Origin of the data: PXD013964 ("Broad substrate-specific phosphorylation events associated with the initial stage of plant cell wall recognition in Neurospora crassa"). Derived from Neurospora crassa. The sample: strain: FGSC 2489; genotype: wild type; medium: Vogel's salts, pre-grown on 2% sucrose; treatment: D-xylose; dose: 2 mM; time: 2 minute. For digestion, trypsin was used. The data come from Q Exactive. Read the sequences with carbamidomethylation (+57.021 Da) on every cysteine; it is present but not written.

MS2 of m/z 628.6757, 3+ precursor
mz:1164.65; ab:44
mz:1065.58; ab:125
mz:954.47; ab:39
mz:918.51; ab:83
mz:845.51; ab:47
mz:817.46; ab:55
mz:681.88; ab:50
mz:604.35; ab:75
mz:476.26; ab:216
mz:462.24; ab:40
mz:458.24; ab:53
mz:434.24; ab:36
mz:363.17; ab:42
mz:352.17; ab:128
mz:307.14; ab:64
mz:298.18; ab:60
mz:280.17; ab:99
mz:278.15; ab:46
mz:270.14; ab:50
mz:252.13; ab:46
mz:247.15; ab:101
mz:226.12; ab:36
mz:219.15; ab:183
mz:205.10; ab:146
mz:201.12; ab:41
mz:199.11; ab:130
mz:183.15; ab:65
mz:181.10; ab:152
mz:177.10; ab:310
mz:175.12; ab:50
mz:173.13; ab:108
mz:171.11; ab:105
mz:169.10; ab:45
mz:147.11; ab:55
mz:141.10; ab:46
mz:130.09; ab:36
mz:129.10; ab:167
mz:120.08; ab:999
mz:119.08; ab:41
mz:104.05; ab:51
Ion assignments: 147.11 y1+ +K, 278.15 y2+ +M, 476.26 y4+ +PT, 604.35 y5+ +K, 817.46 y7+ +NV, 918.51 y8+ +T, 1065.58 y9+ +F, 1164.65 y10+ +V, 681.88 y12++ +PT, 205.10 b2+ +GF, 352.17 b3+ +F, 129.10 y1-H2O+, 130.09 y1-NH3+, 181.10 y3-H2O++, 458.24 y4-H2O+, 177.10 a2+, 141.10 int(AP-CO), 169.10 int(AP), 171.11 int(VA), 173.13 int(TV-CO), 199.11 int(PT), 201.12 int(TV), 219.15 int(FV-CO), 247.15 int(FV), 252.13 int(APT-H2O), 270.14 int(APT), 280.17 int(PTV-H2O), 298.18 int(PTV), 363.17 int(FTN), 104.05 imm(M), 120.08 imm(F)
Candidates, best first: {"GFFVAPTVFTNVKPTMK": "99%"}
Elemental formula: C90H138N20O22S; Monoisotopic mass: 1883.0015 Da; Precursor error: +2.0 ppm; Organism: Neurospora crassa; Stretches of unproven order: G1-F2, V4-A5, P6-T7, N11-V12, P14-T15